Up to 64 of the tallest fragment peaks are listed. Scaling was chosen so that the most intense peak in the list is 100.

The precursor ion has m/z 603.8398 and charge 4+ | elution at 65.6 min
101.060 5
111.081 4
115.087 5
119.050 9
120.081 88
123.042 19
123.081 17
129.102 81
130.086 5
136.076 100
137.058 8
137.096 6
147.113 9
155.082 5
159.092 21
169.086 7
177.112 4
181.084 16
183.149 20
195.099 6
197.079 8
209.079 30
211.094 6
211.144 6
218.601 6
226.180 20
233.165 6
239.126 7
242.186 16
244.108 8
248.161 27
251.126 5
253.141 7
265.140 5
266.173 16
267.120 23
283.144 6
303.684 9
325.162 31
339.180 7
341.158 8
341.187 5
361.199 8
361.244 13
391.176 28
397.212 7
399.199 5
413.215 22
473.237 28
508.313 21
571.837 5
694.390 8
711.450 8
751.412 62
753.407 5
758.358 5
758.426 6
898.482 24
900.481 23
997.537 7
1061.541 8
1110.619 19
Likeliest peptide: LKPGLEKDFLPLYFGWFLTK [highly likely, 90%]
PTMs: none
Mass error: +0.3 ppm
Intensity explained: 57%
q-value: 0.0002
Protein match: 2',3'-cyclic-nucleotide 3'-phosphodiesterase (CNP, P09543)
Protein positions: 177-196
Organism: Homo sapiens
Order not shown by the fragments: L1-K2, P3-L12
Fragment matches:
101.060 5 unassigned
111.081 4 unassigned
115.087 5 unassigned
119.050 9 unassigned
120.081 88 immonium F
123.042 19 unassigned
123.081 17 unassigned
129.102 81 y1-H2O
130.086 5 y1-NH3
136.076 100 immonium Y
137.058 8 unassigned
137.096 6 unassigned
147.113 9 y1
155.082 5 int. PG
159.092 21 immonium W
169.086 7 unassigned
177.112 4 unassigned
181.084 16 unassigned
183.149 20 int. LP-CO
195.099 6 unassigned
197.079 8 unassigned
209.079 30 unassigned
211.094 6 unassigned
211.144 6 int. LP
218.601 6 unassigned
226.180 20 unassigned
233.165 6 unassigned
239.126 7 unassigned
242.186 16 b2
244.108 8 int. GW
248.161 27 y2
251.126 5 unassigned
253.141 7 unassigned
265.140 5 unassigned
266.173 16 unassigned
267.120 23 unassigned
283.144 6 unassigned
303.684 9 unassigned
325.162 31 unassigned
339.180 7 unassigned
341.158 8 unassigned
341.187 5 unassigned
361.199 8 unassigned
361.244 13 y3
391.176 28 int. FGW
397.212 7 unassigned
399.199 5 unassigned
413.215 22 unassigned
473.237 28 int. DFLP
508.313 21 y4
571.837 5 unassigned
694.390 8 y5
711.450 8 unassigned
751.412 62 y6
753.407 5 unassigned
758.358 5 unassigned
758.426 6 unassigned
898.482 24 y7
900.481 23 unassigned
997.537 7 unassigned
1061.541 8 y8
1110.619 19 unassigned

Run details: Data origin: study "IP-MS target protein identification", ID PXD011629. Experimental condition: material: SDS-PAGE gel band of immunoprecipitate; treatment: immunoprecipitation with monoclonal antibody; extract: antibody pull-down, in-gel digest. Enzyme used for proteolysis: trypsin. Fragmented by HCD.